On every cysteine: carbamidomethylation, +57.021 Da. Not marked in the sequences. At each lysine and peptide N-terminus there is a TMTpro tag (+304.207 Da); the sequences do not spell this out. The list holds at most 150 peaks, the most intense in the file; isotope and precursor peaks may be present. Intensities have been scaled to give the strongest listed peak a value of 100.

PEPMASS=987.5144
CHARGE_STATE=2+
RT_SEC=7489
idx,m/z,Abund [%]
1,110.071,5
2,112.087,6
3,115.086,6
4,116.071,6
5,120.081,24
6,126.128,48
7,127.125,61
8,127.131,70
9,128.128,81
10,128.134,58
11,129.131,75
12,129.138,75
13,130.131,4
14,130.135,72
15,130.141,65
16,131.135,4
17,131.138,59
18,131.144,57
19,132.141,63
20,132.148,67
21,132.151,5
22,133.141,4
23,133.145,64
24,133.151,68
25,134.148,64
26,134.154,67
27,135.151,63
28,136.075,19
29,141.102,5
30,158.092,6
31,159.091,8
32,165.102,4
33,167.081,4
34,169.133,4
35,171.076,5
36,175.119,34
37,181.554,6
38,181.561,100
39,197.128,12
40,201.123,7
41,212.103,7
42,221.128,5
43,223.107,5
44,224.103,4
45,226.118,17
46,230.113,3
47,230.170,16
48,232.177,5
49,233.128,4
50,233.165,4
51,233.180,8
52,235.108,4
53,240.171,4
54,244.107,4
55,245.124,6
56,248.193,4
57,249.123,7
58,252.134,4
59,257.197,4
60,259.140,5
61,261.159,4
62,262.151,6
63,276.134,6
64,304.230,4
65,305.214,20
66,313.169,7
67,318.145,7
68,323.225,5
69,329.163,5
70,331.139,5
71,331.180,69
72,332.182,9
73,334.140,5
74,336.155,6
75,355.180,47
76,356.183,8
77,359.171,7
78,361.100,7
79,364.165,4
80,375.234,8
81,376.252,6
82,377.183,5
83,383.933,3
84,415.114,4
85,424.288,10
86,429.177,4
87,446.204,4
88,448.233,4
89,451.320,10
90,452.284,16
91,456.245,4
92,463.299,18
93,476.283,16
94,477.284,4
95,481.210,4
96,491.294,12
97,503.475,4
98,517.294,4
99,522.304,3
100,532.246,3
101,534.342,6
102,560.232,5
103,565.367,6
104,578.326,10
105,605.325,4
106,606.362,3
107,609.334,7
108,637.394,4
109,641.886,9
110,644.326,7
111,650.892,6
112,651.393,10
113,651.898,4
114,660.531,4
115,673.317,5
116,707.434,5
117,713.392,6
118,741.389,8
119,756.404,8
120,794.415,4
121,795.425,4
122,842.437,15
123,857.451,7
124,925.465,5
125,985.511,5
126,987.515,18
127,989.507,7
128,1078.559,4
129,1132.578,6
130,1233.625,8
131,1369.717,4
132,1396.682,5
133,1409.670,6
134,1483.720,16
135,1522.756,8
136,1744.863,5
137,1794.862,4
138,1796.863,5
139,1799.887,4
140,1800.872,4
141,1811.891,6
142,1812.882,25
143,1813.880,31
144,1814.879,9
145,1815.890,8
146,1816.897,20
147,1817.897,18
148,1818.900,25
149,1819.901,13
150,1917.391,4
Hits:
* WSYTFQTFSFLSR - 90%
Modifications: only the fixed ones
Calculated mass: 1973.0008 Da
Precursor mass error: +6.8 ppm
Share of listed intensity explained: 63%
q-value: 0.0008
From protein: Deoxyguanosine kinase, mitochondrial (DGUOK, Q16854)
Position in protein: 106-118
Order taken from the database: none
Annotated peaks:
ion	m/z
y1	175.12
y2	262.15
y3	375.23
y4	522.30
y5	609.33
y6	756.40
y7	857.45
y8	985.51
y9	1132.58
y10	1233.63
y11	1396.68
y12	1483.72
b1	491.29
b2	578.33
b3	741.39
b4	842.44
b5	989.51
b12	1799.89
y1-NH3	158.09
y2-NH3	245.12
a1	463.30
a3	713.39
internal TFS-H2O	318.15
internal TFS	336.16
internal TFQ-H2O	359.17
internal TFQ	377.18
immonium R-NH3	112.09
immonium F	120.08
immonium Y	136.08
immonium W	159.09
whole tag	305.21
tag reporter	126.13
tag reporter	127.13
tag reporter	127.13
tag reporter	128.13
tag reporter	128.13
tag reporter	129.13
tag reporter	129.14
tag reporter	130.13
tag reporter	130.14
tag reporter	130.14
tag reporter	131.14
tag reporter	131.14
tag reporter	131.14
tag reporter	132.14
tag reporter	132.15
tag reporter	132.15
tag reporter	133.14
tag reporter	133.15
tag reporter	133.15
tag reporter	134.15
tag reporter	134.15
tag reporter	135.15

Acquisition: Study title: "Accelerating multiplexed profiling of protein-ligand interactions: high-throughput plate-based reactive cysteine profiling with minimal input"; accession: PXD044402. The specimen is from Homo sapiens. Experimental condition: strain: HEK293T; material: cell lysate; extract: DBIA-labelled cysteine peptides, streptavidin enrichment. The digesting enzyme was trypsin. Fragmentation: HCD; instrument: Orbitrap Eclipse.